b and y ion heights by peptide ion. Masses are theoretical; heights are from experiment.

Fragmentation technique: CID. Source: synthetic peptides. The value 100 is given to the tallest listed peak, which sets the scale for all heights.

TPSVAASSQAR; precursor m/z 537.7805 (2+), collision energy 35
mz 175.119 intensity 6.0 y1
mz 199.108 intensity 10.0 b2
mz 246.156 intensity 4.0 y2
mz 286.140 intensity 5.0 b3
mz 345.680 intensity 2.0 y7++
mz 374.215 intensity 6.0 y3
mz 385.208 intensity 15.0 b4
mz 395.214 intensity 2.0 y8++
mz 438.730 intensity 6.0 y9++
mz 456.245 intensity 14.0 b5
mz 461.247 intensity 16.0 y4
mz 487.257 intensity 26.0 y10++
mz 527.282 intensity 7.0 b6
mz 548.279 intensity 36.0 y5
mz 614.314 intensity 3.0 b7
mz 619.316 intensity 50.0 y6
mz 690.353 intensity 100.0 y7
mz 701.346 intensity 4.0 b8
mz 789.421 intensity 11.0 y8
mz 829.405 intensity 2.0 b9
mz 876.453 intensity 18.0 y9
mz 900.442 intensity 4.0 b10

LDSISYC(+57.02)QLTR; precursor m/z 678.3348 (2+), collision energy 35
mz 229.118 intensity 5.0 b2
mz 276.167 intensity 10.0 y2
mz 316.150 intensity 9.0 b3
mz 389.251 intensity 6.0 y3
mz 429.234 intensity 5.0 b4
mz 464.221 intensity 3.0 y7++
mz 516.266 intensity 3.0 b5
mz 517.309 intensity 11.0 y4
mz 520.763 intensity 2.0 y8++
mz 564.279 intensity 8.0 y9++
mz 621.793 intensity 2.0 y10++
mz 839.360 intensity 2.0 b7
mz 840.403 intensity 36.0 y6
mz 927.435 intensity 100.0 y7
mz 967.419 intensity 3.0 b8
mz 1040.519 intensity 7.0 y8
mz 1080.503 intensity 5.0 b9
mz 1127.551 intensity 10.0 y9
mz 1181.551 intensity 3.0 b10
mz 1242.578 intensity 1.0 y10

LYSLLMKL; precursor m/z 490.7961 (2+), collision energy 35
mz 260.197 intensity 15.0 y2
mz 277.155 intensity 33.0 b2
mz 364.187 intensity 6.0 b3
mz 391.237 intensity 14.0 y3
mz 425.249 intensity 24.0 b7++
mz 434.254 intensity 5.0 y7++
mz 477.271 intensity 6.0 b4
mz 504.321 intensity 15.0 y4
mz 590.355 intensity 10.0 b5
mz 617.405 intensity 7.0 y5
mz 704.438 intensity 100.0 y6
mz 721.395 intensity 23.0 b6
mz 849.490 intensity 25.0 b7
mz 867.501 intensity 5.0 y7

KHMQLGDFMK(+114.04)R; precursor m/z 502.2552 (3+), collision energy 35
mz 175.119 intensity 9.0 y1
mz 199.104 intensity 1.0 b3++
mz 209.132 intensity 2.0 y2++
mz 263.134 intensity 4.0 b4++
mz 266.161 intensity 7.0 b2
mz 274.652 intensity 8.0 y3++
mz 319.676 intensity 19.0 b5++
mz 348.187 intensity 42.0 y4++
mz 397.202 intensity 23.0 b3
mz 405.700 intensity 42.0 y5++
mz 417.257 intensity 68.0 y2
mz 434.211 intensity 20.0 y6++
mz 479.234 intensity 28.0 b8++
mz 490.753 intensity 87.0 y7++
mz 525.260 intensity 11.0 b4
mz 544.754 intensity 18.0 b9++
mz 548.297 intensity 74.0 y3
mz 554.782 intensity 4.0 y8++
mz 620.302 intensity 28.0 y9++
mz 638.344 intensity 15.0 b5
mz 665.823 intensity 10.0 b10++
mz 688.832 intensity 100.0 y10++
mz 695.366 intensity 72.0 y4
mz 810.393 intensity 37.0 y5
mz 867.414 intensity 21.0 y6
mz 957.461 intensity 6.0 b8
mz 980.498 intensity 5.0 y7
mz 1108.557 intensity 2.0 y8

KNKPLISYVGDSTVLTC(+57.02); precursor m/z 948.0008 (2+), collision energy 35
mz 280.096 intensity 6.0 y2
mz 371.240 intensity 7.0 b3
mz 393.180 intensity 13.0 y3
mz 468.293 intensity 1.0 b4
mz 492.249 intensity 4.0 y4
mz 522.316 intensity 3.0 b9++
mz 550.827 intensity 2.0 b10++
mz 581.377 intensity 10.0 b5
mz 593.296 intensity 2.0 y5
mz 608.340 intensity 2.0 b11++
mz 680.328 intensity 9.0 y6
mz 694.461 intensity 48.0 b6
mz 702.380 intensity 6.0 b13++
mz 751.914 intensity 27.0 b14++
mz 781.493 intensity 16.0 b7
mz 795.355 intensity 7.0 y7
mz 808.456 intensity 35.0 b15++
mz 826.932 intensity 3.0 y15++
mz 852.377 intensity 13.0 y8
mz 858.980 intensity 100.0 b16++
mz 883.953 intensity 7.0 y16++
mz 1043.625 intensity 51.0 b9
mz 1100.646 intensity 8.0 b10
mz 1114.509 intensity 10.0 y10
mz 1201.541 intensity 17.0 y11
mz 1215.673 intensity 51.0 b11
mz 1302.705 intensity 7.0 b12
mz 1314.625 intensity 3.0 y12
mz 1403.753 intensity 9.0 b13
mz 1502.821 intensity 41.0 b14
mz 1524.761 intensity 11.0 y14
mz 1615.905 intensity 22.0 b15
mz 1652.856 intensity 3.0 y15
mz 1716.953 intensity 2.0 b16

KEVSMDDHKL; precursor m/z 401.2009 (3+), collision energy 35
mz 199.132 intensity 23.5 y3++
mz 256.645 intensity 100.0 y4++
mz 260.197 intensity 5.9 y2
mz 314.158 intensity 17.7 y5++
mz 357.213 intensity 5.9 b3
mz 379.679 intensity 5.9 y6++
mz 423.195 intensity 11.8 y7++
mz 444.245 intensity 11.8 b4
mz 472.729 intensity 35.3 y8++
mz 512.283 intensity 11.8 y4
mz 535.750 intensity 41.2 b9++
mz 537.250 intensity 70.6 y9++
mz 627.310 intensity 17.7 y5
mz 690.313 intensity 17.7 b6

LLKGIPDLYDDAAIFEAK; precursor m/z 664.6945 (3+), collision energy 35
mz 218.150 intensity 8.0 y2
mz 227.175 intensity 2.0 b2
mz 304.176 intensity 1.0 y5++
mz 339.695 intensity 2.0 y6++
mz 347.193 intensity 15.0 y3
mz 355.270 intensity 3.0 b3
mz 369.231 intensity 3.0 b7++
mz 375.213 intensity 2.0 y7++
mz 412.292 intensity 19.0 b4
mz 425.773 intensity 12.0 b8++
mz 432.727 intensity 1.0 y8++
mz 490.240 intensity 6.0 y9++
mz 494.261 intensity 100.0 y4
mz 507.305 intensity 17.0 b9++
mz 525.376 intensity 81.0 b5
mz 564.819 intensity 39.0 b10++
mz 571.772 intensity 28.0 y10++
mz 607.345 intensity 71.0 y5
mz 622.429 intensity 20.0 b6
mz 628.314 intensity 6.0 y11++
mz 678.382 intensity 70.0 y6
mz 685.827 intensity 1.0 y12++
mz 693.369 intensity 48.0 b13++
mz 734.354 intensity 54.0 y13++
mz 737.456 intensity 16.0 b7
mz 749.419 intensity 55.0 y7
mz 790.896 intensity 4.0 y14++
mz 819.406 intensity 4.0 y15++
mz 823.445 intensity 23.0 b15++
mz 850.540 intensity 43.0 b8
mz 864.446 intensity 38.0 y8
mz 883.454 intensity 7.0 y16++
mz 887.967 intensity 12.0 b16++
mz 923.485 intensity 11.0 b17++
mz 979.473 intensity 67.0 y9
mz 1013.603 intensity 6.0 b9
mz 1128.630 intensity 1.0 b10
mz 1142.536 intensity 14.0 y10
mz 1243.657 intensity 1.0 b11
mz 1370.647 intensity 2.0 y12
mz 1385.731 intensity 2.0 b13

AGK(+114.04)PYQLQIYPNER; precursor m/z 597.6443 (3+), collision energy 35
mz 175.119 intensity 4.0 y1
mz 186.106 intensity 2.0 b3++
mz 209.606 intensity 2.0 y3++
mz 234.632 intensity 2.0 b4++
mz 258.132 intensity 9.0 y4++
mz 304.162 intensity 1.0 y2
mz 316.164 intensity 3.0 b5++
mz 339.664 intensity 23.0 y5++
mz 371.204 intensity 53.0 b3
mz 380.193 intensity 12.0 b6++
mz 396.206 intensity 13.0 y6++
mz 418.204 intensity 9.0 y3
mz 436.735 intensity 27.0 b7++
mz 460.235 intensity 16.0 y7++
mz 468.257 intensity 13.0 b4
mz 500.764 intensity 48.0 b8++
mz 515.257 intensity 75.0 y4
mz 516.777 intensity 55.0 y8++
mz 557.306 intensity 100.0 b9++
mz 580.807 intensity 61.0 y9++
mz 631.320 intensity 25.0 b5
mz 638.838 intensity 46.0 b10++
mz 662.338 intensity 10.0 y10++
mz 678.321 intensity 81.0 y5
mz 687.364 intensity 16.0 b11++
mz 710.865 intensity 58.0 y11++
mz 744.386 intensity 14.0 b12++
mz 759.378 intensity 30.0 b6
mz 791.405 intensity 60.0 y6
mz 808.907 intensity 7.0 b13++
mz 831.934 intensity 22.0 y12++
mz 860.444 intensity 5.0 y13++
mz 872.462 intensity 8.0 b7
mz 919.463 intensity 20.0 y7
mz 1000.521 intensity 15.0 b8
mz 1032.547 intensity 2.0 y8
mz 1113.605 intensity 9.0 b9